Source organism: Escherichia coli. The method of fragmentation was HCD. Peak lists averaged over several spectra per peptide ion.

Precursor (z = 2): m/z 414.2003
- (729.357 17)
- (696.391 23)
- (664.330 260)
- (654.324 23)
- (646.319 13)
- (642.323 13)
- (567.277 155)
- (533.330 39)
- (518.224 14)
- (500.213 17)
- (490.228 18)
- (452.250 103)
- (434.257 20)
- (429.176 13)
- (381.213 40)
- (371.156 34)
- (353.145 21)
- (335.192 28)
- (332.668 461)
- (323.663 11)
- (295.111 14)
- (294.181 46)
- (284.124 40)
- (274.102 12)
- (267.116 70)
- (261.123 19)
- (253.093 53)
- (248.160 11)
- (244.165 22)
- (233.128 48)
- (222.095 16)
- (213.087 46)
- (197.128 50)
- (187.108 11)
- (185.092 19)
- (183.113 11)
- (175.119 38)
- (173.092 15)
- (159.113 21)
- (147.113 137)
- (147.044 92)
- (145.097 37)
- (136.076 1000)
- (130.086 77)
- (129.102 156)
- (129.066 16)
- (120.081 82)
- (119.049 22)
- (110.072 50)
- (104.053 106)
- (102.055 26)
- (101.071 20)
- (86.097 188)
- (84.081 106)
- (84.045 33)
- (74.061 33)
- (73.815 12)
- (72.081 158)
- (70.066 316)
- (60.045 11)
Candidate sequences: {"YPDASFK": "99%"}
Chemical formula: C39H54N8O12 | Theoretical neutral mass: 826.3861 Da | Cleavages seen: 6 of 6 | Protein: Putative aminohydrolase SsnA (ssnA, Q46812) | Residues: 41-47 | Protein's organism: Escherichia coli
What each peak is:
- 60.045: immonium S
- 70.066: immonium P
- 84.081: immonium K-NH3
- 120.081: immonium F
- 129.102: y1-H2O
- 130.086: y1-NH3
- 136.076: immonium Y
- 147.113: y1
- 185.092: internal-PD-CO
- 213.087: internal-PD
- 233.128: a2
- 261.123: b2
- 274.102: internal-DAS
- 284.124: internal-PDA
- 294.181: y2
- 323.663: y6-H2O 2+
- 332.668: y6 2+
- 371.156: internal-PDAS
- 381.213: y3
- 429.176: b4-H2O
- 452.250: y4
- 518.224: internal-PDASF
- 567.277: y5
- 646.319: y6-H2O
- 664.330: y6